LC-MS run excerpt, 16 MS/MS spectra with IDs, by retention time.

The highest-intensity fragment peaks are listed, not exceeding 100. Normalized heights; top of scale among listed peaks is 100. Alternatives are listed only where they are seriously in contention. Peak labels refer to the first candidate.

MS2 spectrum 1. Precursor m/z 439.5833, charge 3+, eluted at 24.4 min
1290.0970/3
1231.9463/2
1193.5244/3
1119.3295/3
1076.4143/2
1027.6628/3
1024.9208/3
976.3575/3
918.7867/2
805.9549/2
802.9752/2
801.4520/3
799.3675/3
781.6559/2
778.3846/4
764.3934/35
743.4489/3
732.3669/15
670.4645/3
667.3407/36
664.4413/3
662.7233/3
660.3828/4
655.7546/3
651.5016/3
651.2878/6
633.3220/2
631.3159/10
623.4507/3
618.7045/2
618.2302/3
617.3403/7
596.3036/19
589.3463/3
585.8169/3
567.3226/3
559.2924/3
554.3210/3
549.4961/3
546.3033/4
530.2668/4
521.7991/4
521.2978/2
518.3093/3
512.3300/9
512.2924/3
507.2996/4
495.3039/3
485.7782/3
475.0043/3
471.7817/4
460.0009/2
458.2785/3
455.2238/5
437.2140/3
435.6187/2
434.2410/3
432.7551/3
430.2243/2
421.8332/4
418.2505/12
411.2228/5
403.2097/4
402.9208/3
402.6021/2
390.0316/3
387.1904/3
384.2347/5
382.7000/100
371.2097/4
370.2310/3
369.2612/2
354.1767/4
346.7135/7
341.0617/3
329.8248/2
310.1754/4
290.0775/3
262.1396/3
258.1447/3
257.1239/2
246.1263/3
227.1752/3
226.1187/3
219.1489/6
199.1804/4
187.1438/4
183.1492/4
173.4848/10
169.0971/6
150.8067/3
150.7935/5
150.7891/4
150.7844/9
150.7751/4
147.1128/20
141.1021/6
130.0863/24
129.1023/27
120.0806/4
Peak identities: 147.1128 y1, 403.2097 y7²⁺, 384.2347 b3, 512.3300 b4, 485.7782 b8²⁺, 521.2978 b9²⁺, 585.8169 b10²⁺, 129.1023 y1-H2O, 130.0863 y1-NH3, 258.1447 y2-H2O, 371.2097 y7-CH4SO²⁺, 495.3039 b4-NH3, 512.2924 b9-H2O²⁺, 418.2505 prec-CH4SO³⁺
What it could be:
1. RLNKPM(ox)TLAEK: 0.90

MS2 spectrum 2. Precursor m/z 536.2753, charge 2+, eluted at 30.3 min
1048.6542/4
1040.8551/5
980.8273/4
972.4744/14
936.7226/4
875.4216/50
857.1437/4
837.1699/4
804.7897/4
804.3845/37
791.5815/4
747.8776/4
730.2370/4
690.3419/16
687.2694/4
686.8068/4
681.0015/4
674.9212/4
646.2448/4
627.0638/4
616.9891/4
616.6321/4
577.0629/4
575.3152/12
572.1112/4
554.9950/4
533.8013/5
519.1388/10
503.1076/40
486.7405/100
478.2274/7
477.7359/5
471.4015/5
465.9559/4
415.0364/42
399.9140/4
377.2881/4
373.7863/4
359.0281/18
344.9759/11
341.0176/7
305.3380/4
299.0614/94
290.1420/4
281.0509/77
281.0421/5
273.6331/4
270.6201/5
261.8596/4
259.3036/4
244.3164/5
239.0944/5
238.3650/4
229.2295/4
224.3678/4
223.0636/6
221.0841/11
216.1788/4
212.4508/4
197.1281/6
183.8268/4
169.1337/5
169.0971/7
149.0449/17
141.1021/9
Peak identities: 575.3152 y5, 690.3419 y6, 804.3845 y7, 875.4216 y8, 972.4744 y9, 486.7405 y9²⁺, 197.1281 b2, 477.7359 y9-H2O²⁺, 478.2274 y9-NH3²⁺, 169.1337 a2
What it could be:
1. VPANDSEALR: 0.99

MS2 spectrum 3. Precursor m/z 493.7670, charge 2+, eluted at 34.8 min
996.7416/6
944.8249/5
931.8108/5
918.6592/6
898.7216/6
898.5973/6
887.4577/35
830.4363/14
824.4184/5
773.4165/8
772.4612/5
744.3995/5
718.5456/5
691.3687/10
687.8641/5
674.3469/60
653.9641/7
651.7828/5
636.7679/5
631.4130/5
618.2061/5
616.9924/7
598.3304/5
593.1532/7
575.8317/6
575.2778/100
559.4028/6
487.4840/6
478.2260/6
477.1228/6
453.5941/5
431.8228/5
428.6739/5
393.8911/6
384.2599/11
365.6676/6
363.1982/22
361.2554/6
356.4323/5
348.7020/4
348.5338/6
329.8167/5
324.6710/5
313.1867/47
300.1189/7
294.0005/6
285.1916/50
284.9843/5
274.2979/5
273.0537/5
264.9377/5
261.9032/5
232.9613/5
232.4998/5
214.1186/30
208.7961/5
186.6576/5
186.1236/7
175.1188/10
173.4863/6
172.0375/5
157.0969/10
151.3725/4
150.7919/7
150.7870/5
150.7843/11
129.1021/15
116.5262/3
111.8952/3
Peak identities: 175.1188 y1, 363.1982 y3, 478.2260 y4, 575.2778 y5, 674.3469 y6, 773.4165 y7, 830.4363 y8, 887.4577 y9, 157.0969 b2, 214.1186 b3, 313.1867 b4, 129.1021 a2, 186.1236 a3, 285.1916 a4, 300.1189 int PDS
What it could be:
1. VGGVVPDSTR: 0.99

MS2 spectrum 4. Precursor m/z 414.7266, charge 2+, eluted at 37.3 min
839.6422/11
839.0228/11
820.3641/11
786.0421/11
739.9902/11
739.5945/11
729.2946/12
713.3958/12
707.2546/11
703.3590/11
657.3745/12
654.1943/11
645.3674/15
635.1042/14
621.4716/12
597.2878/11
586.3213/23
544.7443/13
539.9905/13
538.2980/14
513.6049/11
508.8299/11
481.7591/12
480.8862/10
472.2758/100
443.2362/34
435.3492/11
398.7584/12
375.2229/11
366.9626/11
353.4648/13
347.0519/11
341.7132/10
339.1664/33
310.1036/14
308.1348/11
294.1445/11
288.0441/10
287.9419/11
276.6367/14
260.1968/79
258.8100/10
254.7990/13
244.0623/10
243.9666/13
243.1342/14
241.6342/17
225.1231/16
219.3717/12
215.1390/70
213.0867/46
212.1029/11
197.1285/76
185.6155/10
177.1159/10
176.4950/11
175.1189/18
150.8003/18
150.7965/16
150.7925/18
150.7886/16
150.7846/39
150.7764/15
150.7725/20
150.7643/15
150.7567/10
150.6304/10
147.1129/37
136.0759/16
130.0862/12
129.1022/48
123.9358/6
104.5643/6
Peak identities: 147.1129 y1, 260.1968 y2, 375.2229 y3, 472.2758 y4, 586.3213 y5, 243.1342 b2, 129.1022 y1-H2O, 130.0862 y1-NH3, 225.1231 b2-H2O, 339.1664 b3-H2O, 215.1390 a2
What it could be:
1. ELNPDIK: 0.99

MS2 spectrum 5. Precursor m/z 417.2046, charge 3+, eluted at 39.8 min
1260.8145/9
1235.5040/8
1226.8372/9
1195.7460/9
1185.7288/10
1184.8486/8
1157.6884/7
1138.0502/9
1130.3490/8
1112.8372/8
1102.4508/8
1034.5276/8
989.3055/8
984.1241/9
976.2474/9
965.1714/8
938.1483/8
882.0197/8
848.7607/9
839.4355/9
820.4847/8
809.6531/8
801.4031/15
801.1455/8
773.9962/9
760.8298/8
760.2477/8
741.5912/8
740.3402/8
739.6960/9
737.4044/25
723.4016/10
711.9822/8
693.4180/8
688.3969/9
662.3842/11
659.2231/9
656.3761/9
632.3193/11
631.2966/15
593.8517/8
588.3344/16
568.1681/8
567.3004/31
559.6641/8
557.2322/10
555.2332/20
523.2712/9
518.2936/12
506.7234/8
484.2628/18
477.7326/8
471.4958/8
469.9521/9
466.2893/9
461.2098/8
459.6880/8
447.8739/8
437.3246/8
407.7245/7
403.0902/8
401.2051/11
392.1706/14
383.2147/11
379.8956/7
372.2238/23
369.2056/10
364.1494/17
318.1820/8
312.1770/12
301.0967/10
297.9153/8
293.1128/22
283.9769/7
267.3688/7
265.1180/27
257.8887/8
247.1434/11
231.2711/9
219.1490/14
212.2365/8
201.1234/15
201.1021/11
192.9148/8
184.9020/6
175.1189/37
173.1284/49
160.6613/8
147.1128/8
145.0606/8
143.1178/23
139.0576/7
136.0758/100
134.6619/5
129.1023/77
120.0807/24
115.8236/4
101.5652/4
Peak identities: 175.1189 y1, 312.1770 y2, 383.2147 y3, 484.2628 y4, 631.2966 y5, 801.4031 y7, 401.2051 y7²⁺, 567.3004 y5-CH4SO, 737.4044 y7-CH4SO, 369.2056 y7-CH4SO²⁺, 129.1023 a2, 364.1494 int YEA, 136.0758 Y immonium
What it could be:
1. GVYEAVM(ox)TAHR: 0.99

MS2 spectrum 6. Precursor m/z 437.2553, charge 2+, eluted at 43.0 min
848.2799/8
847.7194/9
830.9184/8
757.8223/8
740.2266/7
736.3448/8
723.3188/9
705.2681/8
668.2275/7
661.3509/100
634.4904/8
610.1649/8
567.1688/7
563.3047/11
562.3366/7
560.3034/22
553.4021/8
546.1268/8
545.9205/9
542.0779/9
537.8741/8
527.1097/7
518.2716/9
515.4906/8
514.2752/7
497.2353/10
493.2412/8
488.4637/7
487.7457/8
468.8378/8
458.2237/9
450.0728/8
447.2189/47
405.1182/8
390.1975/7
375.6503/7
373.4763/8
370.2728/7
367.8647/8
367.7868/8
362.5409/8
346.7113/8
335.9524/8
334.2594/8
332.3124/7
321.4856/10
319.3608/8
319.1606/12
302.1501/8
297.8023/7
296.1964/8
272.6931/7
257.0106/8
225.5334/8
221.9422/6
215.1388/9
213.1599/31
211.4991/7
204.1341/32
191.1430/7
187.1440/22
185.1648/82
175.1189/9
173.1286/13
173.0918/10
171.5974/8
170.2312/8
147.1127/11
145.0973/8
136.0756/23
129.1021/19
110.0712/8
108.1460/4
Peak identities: 147.1127 y1, 204.1341 y2, 319.1606 y3, 390.1975 y4, 447.2189 y5, 560.3034 y6, 661.3509 y7, 213.1599 b2, 129.1021 y1-H2O, 296.1964 b3-H2O, 185.1648 a2
What it could be:
1. LVTLGADGK: 0.99

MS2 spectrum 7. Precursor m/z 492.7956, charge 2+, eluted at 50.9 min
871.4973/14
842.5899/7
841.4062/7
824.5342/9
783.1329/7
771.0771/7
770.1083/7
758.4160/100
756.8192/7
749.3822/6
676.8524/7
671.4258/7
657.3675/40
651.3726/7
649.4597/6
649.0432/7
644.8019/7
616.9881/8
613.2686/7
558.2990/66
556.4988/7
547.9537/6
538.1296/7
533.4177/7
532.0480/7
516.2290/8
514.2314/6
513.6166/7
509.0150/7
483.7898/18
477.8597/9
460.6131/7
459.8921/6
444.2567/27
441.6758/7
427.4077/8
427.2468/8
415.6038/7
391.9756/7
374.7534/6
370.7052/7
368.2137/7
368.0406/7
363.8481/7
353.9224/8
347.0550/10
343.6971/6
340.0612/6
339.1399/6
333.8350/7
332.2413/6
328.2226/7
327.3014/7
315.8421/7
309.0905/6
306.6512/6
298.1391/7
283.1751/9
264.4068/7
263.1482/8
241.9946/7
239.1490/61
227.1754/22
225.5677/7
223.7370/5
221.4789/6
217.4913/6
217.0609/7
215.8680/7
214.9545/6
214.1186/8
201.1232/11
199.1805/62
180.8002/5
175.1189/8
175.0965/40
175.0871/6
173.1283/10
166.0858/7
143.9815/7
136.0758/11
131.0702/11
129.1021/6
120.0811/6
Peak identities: 175.1189 y1, 444.2567 y4, 558.2990 y5, 657.3675 y6, 758.4160 y7, 871.4973 y8, 227.1754 b2, 328.2226 b3, 214.1186 y4-NH3²⁺, 370.7052 y7-H2O²⁺, 427.2468 y8-H2O²⁺, 199.1805 a2, 483.7898 prec-H2O²⁺
What it could be:
1. LLTVNPATR: 0.99

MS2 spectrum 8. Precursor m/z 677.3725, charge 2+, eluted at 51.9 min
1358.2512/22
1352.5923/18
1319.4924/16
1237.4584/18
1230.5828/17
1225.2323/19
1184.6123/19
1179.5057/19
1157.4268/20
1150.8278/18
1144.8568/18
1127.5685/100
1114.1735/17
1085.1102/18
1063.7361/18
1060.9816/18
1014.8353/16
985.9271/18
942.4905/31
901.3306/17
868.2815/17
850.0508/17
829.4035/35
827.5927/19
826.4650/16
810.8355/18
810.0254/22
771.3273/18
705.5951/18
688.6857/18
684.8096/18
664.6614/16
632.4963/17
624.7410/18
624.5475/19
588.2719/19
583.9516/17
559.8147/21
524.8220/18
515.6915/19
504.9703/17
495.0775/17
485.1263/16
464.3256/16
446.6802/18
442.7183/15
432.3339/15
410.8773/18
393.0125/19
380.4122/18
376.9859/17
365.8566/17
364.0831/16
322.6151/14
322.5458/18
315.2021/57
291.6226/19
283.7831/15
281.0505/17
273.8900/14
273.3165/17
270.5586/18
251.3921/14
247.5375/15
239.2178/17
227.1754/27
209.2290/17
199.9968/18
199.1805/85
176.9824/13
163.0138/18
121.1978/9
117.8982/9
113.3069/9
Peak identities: 315.2021 y3, 829.4035 y8, 942.4905 y9, 1127.5685 y11, 227.1754 b2, 199.1805 a2
What it could be:
1. IIGQLEEQGAPAK: 0.90

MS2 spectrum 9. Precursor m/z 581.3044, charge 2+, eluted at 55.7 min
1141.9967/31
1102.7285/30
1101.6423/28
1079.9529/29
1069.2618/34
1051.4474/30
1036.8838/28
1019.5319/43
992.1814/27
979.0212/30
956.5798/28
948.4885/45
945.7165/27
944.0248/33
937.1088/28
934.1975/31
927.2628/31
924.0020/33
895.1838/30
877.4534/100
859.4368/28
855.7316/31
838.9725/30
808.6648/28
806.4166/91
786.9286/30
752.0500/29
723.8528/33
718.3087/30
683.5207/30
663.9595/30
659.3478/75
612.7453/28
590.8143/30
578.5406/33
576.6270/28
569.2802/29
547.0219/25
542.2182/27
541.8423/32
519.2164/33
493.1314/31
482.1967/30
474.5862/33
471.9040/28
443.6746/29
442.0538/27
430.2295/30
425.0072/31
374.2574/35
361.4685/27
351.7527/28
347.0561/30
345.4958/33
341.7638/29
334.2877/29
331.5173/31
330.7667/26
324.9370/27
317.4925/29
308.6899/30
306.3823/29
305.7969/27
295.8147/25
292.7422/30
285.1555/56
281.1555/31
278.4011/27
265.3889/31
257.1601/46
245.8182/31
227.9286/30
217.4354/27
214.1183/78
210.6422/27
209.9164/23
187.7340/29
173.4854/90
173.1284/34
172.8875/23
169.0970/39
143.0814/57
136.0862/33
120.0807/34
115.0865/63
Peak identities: 659.3478 y6, 806.4166 y7, 877.4534 y8, 948.4885 y9, 1019.5319 y10, 143.0814 b2, 214.1183 b3, 285.1555 b4, 859.4368 y8-H2O, 430.2295 y8-H2O²⁺, 115.0865 a2, 257.1601 a4, 120.0807 F immonium
What it could be:
1. AAAAAFQEAVGR: 0.90

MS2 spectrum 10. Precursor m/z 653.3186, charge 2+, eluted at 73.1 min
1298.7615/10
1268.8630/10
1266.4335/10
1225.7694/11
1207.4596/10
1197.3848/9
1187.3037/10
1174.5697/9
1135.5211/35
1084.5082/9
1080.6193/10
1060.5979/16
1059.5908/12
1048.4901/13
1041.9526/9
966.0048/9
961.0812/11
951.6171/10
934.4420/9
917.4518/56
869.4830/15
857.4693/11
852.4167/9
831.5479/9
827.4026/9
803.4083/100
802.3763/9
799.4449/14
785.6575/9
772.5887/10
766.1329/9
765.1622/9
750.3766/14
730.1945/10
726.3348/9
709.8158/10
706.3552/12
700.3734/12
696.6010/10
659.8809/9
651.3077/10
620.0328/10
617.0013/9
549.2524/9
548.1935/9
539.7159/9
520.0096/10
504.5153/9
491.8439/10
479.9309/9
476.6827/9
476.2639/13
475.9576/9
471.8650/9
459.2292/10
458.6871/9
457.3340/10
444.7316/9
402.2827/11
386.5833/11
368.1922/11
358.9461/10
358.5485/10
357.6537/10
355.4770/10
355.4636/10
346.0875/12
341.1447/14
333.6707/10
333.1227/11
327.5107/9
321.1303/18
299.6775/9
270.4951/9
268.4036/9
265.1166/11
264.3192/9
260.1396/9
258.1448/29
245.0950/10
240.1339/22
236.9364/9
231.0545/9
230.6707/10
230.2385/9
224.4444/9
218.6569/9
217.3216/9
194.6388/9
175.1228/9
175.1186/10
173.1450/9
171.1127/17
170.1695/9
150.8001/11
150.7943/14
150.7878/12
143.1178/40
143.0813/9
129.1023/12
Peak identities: 175.1186 y1, 476.2639 y4, 706.3552 y6, 803.4083 y7, 917.4518 y8, 459.2292 y8²⁺, 1048.4901 y9, 1135.5211 y10, 171.1127 b2, 258.1448 b3, 240.1339 b3-H2O, 143.1178 a2, 333.1227 int SMN
What it could be:
1. AVSMNPTEGLMR: 0.99

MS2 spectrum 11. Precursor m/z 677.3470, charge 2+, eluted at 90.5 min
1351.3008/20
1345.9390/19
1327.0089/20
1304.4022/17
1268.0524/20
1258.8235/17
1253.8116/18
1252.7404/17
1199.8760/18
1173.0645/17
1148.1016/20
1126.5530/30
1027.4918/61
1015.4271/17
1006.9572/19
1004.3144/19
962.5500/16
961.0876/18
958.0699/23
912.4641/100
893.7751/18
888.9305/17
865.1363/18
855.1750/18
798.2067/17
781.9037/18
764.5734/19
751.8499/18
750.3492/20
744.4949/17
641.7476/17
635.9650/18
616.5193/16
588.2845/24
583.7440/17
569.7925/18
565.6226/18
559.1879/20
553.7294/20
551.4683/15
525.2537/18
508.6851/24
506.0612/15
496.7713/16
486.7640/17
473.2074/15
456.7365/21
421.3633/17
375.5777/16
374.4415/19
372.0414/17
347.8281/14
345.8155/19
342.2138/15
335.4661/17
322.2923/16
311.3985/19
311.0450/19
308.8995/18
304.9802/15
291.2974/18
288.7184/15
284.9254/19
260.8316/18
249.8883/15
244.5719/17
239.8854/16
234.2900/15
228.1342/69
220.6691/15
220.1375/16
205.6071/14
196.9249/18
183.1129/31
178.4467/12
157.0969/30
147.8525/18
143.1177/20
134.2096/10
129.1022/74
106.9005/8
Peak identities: 588.2845 y4, 912.4641 y7, 456.7365 y7²⁺, 1027.4918 y8, 1126.5530 y9, 157.0969 b2, 228.1342 b3, 129.1022 a2
What it could be:
1. GVAVDPQVFYMK: 0.90

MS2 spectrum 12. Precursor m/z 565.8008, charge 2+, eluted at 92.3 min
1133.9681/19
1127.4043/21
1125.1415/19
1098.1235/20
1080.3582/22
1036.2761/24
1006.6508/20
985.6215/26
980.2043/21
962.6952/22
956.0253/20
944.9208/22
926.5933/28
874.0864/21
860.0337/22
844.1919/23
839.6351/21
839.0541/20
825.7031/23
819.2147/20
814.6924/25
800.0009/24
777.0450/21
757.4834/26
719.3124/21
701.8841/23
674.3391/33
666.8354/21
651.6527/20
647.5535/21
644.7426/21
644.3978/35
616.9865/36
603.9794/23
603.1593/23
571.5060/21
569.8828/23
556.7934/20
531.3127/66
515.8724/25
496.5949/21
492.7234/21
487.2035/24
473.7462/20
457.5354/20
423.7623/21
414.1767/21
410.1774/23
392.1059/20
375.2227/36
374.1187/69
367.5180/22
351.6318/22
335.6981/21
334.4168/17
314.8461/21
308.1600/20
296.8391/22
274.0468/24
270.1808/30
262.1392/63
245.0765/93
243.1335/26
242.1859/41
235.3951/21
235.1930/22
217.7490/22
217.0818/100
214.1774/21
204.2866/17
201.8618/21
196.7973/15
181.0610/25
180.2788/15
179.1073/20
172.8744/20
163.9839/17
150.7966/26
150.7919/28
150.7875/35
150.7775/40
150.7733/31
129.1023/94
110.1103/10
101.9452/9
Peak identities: 262.1392 y2, 375.2227 y3, 531.3127 y5, 644.3978 y6, 757.4834 y7, 245.0765 b2, 374.1187 b3, 487.2035 b4, 217.0818 a2, 556.7934 prec-H2O²⁺, 270.1808 int LGV
What it could be:
1. DEELLGVLKD: 0.99

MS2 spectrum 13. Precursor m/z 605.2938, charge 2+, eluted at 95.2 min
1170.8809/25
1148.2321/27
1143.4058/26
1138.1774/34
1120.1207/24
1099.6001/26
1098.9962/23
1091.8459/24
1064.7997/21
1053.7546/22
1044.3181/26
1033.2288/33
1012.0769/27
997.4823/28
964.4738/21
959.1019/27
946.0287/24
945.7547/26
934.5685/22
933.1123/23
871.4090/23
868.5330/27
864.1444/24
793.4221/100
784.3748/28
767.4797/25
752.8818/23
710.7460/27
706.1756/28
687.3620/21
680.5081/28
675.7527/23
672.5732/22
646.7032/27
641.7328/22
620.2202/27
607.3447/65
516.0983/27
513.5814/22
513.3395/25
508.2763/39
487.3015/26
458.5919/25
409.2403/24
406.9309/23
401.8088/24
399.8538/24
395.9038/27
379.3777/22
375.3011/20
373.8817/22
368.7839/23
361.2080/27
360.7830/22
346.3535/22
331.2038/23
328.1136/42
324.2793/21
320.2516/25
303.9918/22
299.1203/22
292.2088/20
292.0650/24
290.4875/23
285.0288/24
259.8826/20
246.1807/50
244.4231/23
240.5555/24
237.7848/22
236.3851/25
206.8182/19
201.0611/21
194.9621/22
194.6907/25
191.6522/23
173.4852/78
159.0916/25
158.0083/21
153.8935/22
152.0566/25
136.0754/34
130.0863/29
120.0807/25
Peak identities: 246.1807 y2, 361.2080 y3, 508.2763 y4, 607.3447 y5, 793.4221 y6, 130.0863 y1-NH3, 328.1136 b3-H2O, 120.0807 F immonium, 159.0916 W immonium
What it could be:
1. EDTAWVFDVK: 0.99

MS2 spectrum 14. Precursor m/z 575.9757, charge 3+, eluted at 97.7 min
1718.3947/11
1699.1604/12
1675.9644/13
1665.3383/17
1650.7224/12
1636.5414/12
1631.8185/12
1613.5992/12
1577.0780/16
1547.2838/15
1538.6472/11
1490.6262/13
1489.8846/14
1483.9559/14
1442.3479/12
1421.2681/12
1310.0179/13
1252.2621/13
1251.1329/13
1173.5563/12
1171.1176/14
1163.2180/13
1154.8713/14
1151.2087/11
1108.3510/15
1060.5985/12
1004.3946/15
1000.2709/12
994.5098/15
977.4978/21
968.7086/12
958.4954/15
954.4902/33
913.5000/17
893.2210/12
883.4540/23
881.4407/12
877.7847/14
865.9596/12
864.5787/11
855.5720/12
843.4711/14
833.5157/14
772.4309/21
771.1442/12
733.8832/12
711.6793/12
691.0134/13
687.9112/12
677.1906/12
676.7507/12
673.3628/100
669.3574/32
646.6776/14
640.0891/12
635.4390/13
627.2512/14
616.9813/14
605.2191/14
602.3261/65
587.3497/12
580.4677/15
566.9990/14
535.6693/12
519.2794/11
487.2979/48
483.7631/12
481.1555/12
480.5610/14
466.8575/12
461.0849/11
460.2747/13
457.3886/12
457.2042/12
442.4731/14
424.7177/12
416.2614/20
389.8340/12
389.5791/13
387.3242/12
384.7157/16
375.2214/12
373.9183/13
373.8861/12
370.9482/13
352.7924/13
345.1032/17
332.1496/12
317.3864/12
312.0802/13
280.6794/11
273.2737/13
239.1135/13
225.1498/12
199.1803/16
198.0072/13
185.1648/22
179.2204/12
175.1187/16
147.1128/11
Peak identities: 175.1187 y1, 416.2614 y3, 487.2979 y4, 602.3261 y5, 673.3628 y6, 772.4309 y7, 843.4711 y8, 958.4954 y9, 669.3574 b7, 883.4540 b9, 954.4902 b10, 185.1648 a2
What it could be:
1. VIGQEAAVDAVADAIQR: 0.99

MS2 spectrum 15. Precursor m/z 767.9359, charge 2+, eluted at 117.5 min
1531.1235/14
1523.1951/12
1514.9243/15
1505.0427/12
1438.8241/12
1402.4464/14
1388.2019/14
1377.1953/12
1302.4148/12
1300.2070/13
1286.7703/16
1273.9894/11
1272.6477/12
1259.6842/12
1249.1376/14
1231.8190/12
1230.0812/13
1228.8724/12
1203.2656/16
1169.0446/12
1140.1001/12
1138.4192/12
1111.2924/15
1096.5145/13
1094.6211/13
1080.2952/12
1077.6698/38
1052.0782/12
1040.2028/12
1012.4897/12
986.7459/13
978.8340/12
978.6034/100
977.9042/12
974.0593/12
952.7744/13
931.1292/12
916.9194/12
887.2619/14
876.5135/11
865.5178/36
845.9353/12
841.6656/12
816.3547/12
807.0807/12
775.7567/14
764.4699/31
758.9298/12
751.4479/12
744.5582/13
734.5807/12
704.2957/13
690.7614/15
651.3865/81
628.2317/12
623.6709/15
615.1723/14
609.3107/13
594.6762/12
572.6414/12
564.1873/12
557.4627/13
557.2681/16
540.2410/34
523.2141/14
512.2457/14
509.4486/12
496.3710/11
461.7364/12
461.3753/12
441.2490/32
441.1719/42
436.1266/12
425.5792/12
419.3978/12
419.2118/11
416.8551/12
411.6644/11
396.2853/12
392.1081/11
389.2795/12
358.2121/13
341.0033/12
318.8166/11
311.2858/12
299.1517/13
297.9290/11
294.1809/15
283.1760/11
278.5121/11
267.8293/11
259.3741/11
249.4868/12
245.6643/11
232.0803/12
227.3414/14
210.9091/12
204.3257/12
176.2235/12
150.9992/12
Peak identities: 294.1809 y2, 441.2490 y3, 651.3865 y5, 764.4699 y6, 865.5178 y7, 978.6034 y8, 1077.6698 y9, 557.2681 b6, 1094.6211 b11, 441.1719 b5-NH3, 540.2410 b6-NH3, 758.9298 prec-H2O²⁺, 358.2121 int PIF
What it could be:
1. AGTNNVLTLPIFFK: 0.99

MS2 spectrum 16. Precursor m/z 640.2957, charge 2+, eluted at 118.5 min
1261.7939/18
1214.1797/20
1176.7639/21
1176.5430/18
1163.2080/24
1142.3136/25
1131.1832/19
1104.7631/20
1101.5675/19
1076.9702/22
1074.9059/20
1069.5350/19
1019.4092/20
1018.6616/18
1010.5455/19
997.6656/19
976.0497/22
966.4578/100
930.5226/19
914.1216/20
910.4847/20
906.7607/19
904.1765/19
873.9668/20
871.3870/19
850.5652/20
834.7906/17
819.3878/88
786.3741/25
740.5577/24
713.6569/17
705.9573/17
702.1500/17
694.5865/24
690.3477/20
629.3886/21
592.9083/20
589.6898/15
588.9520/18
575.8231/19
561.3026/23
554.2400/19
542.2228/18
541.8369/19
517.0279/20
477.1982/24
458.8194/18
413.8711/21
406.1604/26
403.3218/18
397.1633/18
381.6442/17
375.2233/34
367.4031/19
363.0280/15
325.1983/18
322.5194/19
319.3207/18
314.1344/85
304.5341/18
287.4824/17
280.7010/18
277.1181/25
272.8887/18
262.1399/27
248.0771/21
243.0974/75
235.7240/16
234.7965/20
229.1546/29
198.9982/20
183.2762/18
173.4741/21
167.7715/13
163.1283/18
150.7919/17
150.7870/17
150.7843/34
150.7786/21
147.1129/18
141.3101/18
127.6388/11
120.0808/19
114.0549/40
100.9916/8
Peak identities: 147.1129 y1, 262.1399 y2, 375.2233 y3, 561.3026 y4, 690.3477 y5, 819.3878 y6, 966.4578 y7, 114.0549 b1, 243.0974 b2, 314.1344 b3, 406.1604 int FEE, 477.1982 int EAFE, 120.0808 F immonium
What it could be:
1. (ac)-AEAFEEWLDK: 0.99

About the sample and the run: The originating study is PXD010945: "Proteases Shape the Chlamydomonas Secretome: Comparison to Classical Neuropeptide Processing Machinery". Sample: Chlamydomonas reinhardtii. Experimental condition: material: soluble secretome of mating gametes; extract: SDS-PAGE gel slice, tryptic digest. The sample was digested using trypsin. For these measurements the instrument was Orbitrap Fusion.